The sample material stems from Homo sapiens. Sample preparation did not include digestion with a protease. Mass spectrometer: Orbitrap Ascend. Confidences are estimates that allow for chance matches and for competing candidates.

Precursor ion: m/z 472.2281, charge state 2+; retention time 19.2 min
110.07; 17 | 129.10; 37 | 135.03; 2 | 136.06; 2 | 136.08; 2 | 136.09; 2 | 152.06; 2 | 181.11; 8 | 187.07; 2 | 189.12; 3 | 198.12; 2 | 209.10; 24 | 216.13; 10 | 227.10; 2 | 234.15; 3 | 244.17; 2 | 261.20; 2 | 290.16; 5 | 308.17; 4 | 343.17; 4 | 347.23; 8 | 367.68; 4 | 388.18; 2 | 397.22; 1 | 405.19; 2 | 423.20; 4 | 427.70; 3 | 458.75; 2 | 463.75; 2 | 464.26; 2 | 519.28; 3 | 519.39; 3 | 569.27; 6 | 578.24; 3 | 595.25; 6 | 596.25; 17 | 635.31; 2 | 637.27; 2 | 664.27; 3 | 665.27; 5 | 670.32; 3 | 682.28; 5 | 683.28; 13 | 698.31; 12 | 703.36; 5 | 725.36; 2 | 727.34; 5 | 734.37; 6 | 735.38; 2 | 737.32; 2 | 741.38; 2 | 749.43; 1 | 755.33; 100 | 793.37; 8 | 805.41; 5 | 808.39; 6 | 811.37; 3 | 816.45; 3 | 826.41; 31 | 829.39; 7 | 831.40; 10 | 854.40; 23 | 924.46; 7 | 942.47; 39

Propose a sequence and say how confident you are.
1. GERPEEGVA	99%

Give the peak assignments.
- 189.12: y2
- 187.07: b2
- 343.17: b3
- 569.27: b5
- 698.31: b6
- 755.33: b7
- 854.40: b8
- 427.70: b8^2+
- 423.20: b4-17
- 737.32: b7-18
- 670.32: a6
- 727.34: a7
- 826.41: a8
Probably co-isolated: HAVDGDSKL [z=2] - b2 209.10, b3 308.17, y3 347.23, y5 519.28, b6 595.25, b7 682.28